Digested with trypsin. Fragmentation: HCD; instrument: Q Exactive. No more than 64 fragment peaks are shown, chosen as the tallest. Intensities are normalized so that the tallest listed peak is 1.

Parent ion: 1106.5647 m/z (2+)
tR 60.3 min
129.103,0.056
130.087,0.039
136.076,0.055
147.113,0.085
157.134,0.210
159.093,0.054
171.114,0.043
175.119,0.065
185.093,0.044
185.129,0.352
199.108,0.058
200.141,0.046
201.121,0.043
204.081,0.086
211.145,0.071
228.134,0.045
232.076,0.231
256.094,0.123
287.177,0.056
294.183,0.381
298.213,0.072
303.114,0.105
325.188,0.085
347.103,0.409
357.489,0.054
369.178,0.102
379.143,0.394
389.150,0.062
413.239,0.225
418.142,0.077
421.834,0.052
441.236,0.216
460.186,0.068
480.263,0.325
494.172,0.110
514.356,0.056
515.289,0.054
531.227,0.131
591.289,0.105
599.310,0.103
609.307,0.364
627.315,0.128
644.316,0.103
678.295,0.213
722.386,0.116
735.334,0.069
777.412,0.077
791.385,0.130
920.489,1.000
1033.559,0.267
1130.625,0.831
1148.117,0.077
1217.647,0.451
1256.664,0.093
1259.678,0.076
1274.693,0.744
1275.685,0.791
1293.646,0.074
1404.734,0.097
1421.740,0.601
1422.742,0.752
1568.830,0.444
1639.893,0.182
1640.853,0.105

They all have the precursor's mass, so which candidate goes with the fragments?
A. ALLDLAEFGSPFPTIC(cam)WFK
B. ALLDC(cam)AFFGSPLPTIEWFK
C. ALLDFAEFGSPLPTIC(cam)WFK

Which one? B, ALLDC(cam)AFFGSPLPTIEWFK. Matched b and y ions stand at 6 for A, 17 for B and 7 for C.

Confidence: firm
Fragment assignments: y1-H2O at 129.103; y1-NH3 at 130.087; y1 at 147.113; a2 at 157.134; imm. W at 159.093; internal-PT-CO at 171.114; internal-SP at 185.093; b2 at 185.129; internal-PT at 199.108; internal-C(cam)A-CO at 204.081; internal-PL at 211.145; internal-C(cam)A at 232.076; y2 at 294.183; b3 at 298.213; internal-DC(cam)A at 347.103; internal-C(cam)AF at 379.143; internal-LDC(cam) at 389.150; b4 at 413.239; internal-PTIE at 441.236; internal-LDC(cam)A at 460.186; y3 at 480.263; internal-DC(cam)AF at 494.172; y4-H2O at 591.289; y4 at 609.307; internal-PTIEW at 627.315; b6 at 644.316; y5 at 722.386; b7 at 791.385; y7 at 920.489; y8 at 1033.559; y9 at 1130.625; y10 at 1217.647; y11-H2O at 1256.664; y11 at 1274.693; y12-NH3 at 1404.734; y12 at 1421.740; y12 M+1 at 1422.742; y13 at 1568.830